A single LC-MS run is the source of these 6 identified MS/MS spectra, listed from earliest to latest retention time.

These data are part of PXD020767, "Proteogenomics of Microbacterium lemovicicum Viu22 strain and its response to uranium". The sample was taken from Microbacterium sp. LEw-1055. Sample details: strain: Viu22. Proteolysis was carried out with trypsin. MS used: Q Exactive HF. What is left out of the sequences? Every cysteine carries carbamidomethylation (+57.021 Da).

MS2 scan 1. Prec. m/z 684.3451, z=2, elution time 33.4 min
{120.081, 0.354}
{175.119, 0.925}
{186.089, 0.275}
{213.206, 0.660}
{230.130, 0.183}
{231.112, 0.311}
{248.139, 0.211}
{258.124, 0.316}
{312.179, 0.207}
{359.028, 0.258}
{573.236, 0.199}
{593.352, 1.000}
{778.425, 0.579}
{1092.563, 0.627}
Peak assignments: 175.119 [y1] | 312.179 [y2] | 593.352 [y5] | 778.425 [y7] | 1092.563 [y10] | 258.124 [b2-18] | 573.236 [b5-17] | 248.139 [a2] | 186.089 [int AN] | 120.081 [imm F]
Best hit: QFANEANPAIHR (0.90)

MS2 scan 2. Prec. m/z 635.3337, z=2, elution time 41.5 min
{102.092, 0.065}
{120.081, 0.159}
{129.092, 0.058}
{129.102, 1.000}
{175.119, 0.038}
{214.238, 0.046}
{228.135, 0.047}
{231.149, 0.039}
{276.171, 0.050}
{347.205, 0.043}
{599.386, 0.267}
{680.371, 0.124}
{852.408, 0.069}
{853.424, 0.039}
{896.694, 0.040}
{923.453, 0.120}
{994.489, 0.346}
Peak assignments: 175.119 [y1] | 680.371 [y6] | 852.408 [y8] | 923.453 [y9] | 994.489 [y10] | 276.171 [b2] | 347.205 [b3] | 120.081 [imm F]
Best hit: FKAAGDALYSAR (0.90)

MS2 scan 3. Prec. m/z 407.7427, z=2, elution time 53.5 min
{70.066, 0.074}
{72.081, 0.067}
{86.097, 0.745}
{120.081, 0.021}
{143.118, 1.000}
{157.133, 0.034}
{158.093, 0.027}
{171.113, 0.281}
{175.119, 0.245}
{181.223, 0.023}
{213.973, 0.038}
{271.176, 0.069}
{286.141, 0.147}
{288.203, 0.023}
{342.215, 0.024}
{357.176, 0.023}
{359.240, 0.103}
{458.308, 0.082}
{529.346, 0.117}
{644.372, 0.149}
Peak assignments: 175.119 [y1] | 288.203 [y2] | 359.240 [y3] | 458.308 [y4] | 529.346 [y5] | 644.372 [y6] | 171.113 [b2] | 286.141 [b3] | 357.176 [b4] | 158.093 [y1-17] | 271.176 [y2-17] | 342.215 [y3-17] | 143.118 [a2] | 72.081 [imm V] | 86.097 [imm L/I]
Best hit: GLDAVALR (0.99)

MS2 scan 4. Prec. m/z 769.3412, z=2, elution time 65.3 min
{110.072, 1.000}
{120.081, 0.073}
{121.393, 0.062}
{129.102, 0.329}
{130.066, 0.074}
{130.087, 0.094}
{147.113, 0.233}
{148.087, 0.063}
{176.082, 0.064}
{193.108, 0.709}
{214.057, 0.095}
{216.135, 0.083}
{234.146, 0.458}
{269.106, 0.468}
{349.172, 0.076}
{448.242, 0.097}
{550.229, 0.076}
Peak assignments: 147.113 [y1] | 234.146 [y2] | 349.172 [y3] | 448.242 [y4] | 269.106 [b2] | 129.102 [y1-18] | 130.087 [y1-17] | 216.135 [y2-18] | 550.229 [int WTFD] | 110.072 [imm H] | 120.081 [imm F]
Best hit: HMGTNWTFDVDSK (0.90)

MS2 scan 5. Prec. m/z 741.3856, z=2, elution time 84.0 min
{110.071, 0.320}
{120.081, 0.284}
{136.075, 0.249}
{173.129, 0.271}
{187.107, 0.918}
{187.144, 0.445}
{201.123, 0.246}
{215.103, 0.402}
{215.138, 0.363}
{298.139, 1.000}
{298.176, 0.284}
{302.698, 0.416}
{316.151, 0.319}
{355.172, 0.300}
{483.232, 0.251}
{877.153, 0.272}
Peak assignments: 355.172 [y3] | 483.232 [y5] | 215.103 [b2] | 316.151 [b3] | 298.139 [b3-18] | 187.107 [a2] | 173.129 [int VT-28] | 187.144 [int TI-28] | 201.123 [int VT] | 215.138 [int TI] | 110.071 [imm H]
Best hit: DVTITLDLQGAHQA (0.90)

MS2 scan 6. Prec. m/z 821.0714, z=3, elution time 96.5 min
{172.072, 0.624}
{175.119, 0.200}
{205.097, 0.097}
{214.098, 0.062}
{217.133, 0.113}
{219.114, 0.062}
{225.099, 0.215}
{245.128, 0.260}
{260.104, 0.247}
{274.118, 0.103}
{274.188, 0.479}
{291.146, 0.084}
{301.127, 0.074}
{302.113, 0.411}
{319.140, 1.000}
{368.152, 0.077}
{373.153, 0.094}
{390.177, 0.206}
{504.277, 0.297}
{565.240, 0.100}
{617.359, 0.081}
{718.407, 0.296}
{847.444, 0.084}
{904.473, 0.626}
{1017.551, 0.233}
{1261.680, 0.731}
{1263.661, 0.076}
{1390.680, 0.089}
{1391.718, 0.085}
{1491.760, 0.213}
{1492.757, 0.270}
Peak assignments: 175.119 [y1] | 274.188 [y2] | 504.277 [y4] | 617.359 [y5] | 718.407 [y6] | 847.444 [y7] | 904.473 [y8] | 1017.551 [y9] | 1261.680 [y11] | 1491.760 [y13] | 172.072 [b2] | 319.140 [b3] | 390.177 [b4] | 301.127 [b3-18] | 302.113 [b3-17] | 373.153 [b4-17] | 291.146 [a3] | 205.097 [int GF] | 217.133 [int PF-28] | 219.114 [int FA] | 225.099 [int SH] | 245.128 [int PF] | 1492.757 [y13 isotope]
Best hit: NGFALDGASHTEPFLGETLTEVR (0.99)